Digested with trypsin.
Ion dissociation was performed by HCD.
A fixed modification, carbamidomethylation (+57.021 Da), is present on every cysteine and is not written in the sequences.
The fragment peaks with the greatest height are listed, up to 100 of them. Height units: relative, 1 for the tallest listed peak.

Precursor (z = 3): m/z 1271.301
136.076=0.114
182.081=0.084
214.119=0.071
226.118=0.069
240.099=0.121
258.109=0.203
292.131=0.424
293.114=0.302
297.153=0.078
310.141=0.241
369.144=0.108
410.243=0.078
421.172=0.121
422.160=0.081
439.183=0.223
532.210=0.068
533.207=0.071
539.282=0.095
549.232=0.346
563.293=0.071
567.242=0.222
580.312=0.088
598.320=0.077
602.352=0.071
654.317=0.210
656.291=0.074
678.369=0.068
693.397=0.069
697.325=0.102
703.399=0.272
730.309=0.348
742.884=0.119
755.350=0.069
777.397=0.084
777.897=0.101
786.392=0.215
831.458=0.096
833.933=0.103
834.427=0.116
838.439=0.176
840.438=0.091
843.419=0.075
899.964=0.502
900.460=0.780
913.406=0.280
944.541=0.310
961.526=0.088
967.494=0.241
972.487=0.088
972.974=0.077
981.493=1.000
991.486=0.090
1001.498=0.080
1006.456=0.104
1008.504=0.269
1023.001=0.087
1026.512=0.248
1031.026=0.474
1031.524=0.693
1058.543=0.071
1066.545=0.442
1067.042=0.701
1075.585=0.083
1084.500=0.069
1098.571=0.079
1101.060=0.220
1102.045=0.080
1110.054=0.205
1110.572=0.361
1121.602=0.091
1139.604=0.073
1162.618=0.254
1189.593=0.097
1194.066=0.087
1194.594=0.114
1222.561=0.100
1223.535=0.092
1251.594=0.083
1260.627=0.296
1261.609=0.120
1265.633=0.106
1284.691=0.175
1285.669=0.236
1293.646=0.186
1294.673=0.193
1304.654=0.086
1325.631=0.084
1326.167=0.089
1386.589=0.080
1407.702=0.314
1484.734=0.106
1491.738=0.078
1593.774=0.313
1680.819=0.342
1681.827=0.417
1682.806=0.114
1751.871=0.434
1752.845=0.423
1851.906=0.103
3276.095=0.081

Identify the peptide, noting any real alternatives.
VNLLYSRDHSVAESLNYVASWNMSMLQTQDLVK, firm, 99%

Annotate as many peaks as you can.
y5 (602.352) | y6 (703.399) | y7 (831.458) | y8 (944.541) | y9 (1075.585) | y10 (1162.618) | y11 (1293.646) | y12 (1407.702) | y13 (1593.774) | y14 (1680.819) | y15 (1751.871) | b2 (214.119) | b8 (961.526) | b9 (1098.571) | b11 (1284.691) | b12 2+ (678.369) | b13 (1484.734) | b13 2+ (742.884) | b14 2+ (786.392) | b16 2+ (899.964) | b17 2+ (981.493) | b18 2+ (1031.026) | b19 2+ (1066.545) | b20 2+ (1110.054) | b23 2+ (1325.631) | y9-NH3 (1058.543) | b14-H2O 2+ (777.397) | b15-H2O 2+ (833.933) | b15-NH3 2+ (834.427) | b17-H2O 2+ (972.487) | b17-NH3 2+ (972.974) | b20-H2O 2+ (1101.060) | b21-NH3 2+ (1194.594) | b22-NH3 2+ (1251.594) | precursor-NH3 3+ (1265.633) | imm(Y) (136.076) | b14-H2O 2+ isotope (777.897) | b16 2+ isotope (900.460) | b18 2+ isotope (1031.524) | b19 2+ isotope (1067.042) | y14 isotope (1681.827)